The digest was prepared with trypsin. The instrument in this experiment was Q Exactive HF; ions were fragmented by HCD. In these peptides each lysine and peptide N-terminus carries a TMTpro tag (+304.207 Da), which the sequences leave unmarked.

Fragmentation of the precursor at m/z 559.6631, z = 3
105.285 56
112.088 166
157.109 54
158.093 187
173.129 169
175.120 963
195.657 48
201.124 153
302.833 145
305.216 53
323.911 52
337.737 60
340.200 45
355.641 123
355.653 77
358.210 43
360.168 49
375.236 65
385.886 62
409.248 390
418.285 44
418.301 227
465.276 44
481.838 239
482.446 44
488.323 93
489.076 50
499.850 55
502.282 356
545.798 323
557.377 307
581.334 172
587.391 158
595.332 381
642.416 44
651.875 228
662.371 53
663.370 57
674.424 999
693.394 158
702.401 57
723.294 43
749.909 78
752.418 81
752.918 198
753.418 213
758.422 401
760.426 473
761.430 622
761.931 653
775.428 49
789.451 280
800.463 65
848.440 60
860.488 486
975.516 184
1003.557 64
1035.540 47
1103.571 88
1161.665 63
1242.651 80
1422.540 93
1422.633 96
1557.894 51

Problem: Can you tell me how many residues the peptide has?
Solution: The peptide is 12 residues long.

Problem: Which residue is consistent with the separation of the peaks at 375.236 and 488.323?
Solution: The difference is 113.087, which corresponds to leucine or isoleucine (L/I), residue mass 113.084.

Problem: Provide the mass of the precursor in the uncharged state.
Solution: 1675.967 Da, where the mass equals 3 times (m/z − 1.00728).

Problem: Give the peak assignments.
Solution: y1 175.12 | y3 375.24 | y4 488.32 | y5 587.39 | y6 674.42 | y7 789.45 | y8 860.49 | y9 975.52 | y10 1103.57 | b1 418.30 | b4^2 409.25 | b6 1003.56 | b6^2 502.28 | b7^2 545.80 | b8^2 595.33 | b9^2 651.88 | b10^2 702.40 | y1-18 157.11 | y1-17 158.09 | y3-17 358.21 | y11-17 1242.65 | b2-17 557.38 | b4-17 800.46 | b10-18^2 693.39 | internal TV-28 173.13 | internal TV 201.12 | Imm-R-17 112.09 | intact tag 305.22

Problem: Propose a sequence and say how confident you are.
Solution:
* IRQDADSVITVR	very strong, 99%

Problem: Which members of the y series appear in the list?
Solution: y1, y3, y4, y5, y6, y7, y8, y9 and y10.